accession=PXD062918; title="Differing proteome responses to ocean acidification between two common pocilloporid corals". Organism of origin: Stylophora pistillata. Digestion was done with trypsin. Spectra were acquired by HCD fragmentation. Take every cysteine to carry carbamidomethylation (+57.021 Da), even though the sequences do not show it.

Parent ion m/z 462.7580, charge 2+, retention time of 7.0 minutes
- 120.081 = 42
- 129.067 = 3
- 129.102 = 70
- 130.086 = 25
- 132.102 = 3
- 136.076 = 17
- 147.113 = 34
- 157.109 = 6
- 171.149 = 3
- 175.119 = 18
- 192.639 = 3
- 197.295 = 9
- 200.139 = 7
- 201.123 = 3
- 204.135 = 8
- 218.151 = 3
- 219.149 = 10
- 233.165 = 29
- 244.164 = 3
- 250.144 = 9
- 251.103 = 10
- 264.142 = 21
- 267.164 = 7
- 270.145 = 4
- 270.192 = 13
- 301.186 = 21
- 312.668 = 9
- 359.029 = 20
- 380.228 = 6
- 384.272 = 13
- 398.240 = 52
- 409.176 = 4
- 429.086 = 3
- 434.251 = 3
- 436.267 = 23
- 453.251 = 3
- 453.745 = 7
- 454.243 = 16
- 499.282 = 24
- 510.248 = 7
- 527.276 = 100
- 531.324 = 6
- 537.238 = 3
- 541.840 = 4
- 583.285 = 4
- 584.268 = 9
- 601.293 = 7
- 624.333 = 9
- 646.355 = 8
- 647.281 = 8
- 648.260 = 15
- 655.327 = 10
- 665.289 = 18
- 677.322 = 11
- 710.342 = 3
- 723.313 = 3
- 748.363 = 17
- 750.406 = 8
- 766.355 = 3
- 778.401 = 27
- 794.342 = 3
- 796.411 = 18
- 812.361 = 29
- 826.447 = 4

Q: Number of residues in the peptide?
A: Length: 8 residues.

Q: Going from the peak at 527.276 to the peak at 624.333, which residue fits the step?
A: With a residue mass of 97.053, proline (P) matches the gap of 97.057.

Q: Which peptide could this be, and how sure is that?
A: RLPCPPGK (confident)

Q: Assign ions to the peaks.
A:
- y1 +K, 147.113
- y2 +G, 204.135
- y3 +P, 301.186
- y4 +P, 398.240
- y6 +PC, 655.327
- b2 +RL, 270.192
- b4 +PC, 527.276
- b4^2, 264.142
- b5 +P, 624.333
- b5^2, 312.668
- b7 +PG, 778.401
- y1-H2O, 129.102
- y1-NH3, 130.086
- y4-H2O, 380.228
- b4-NH3, 510.248
- a4, 499.282
- a7, 750.406
- p-NH3^2, 454.243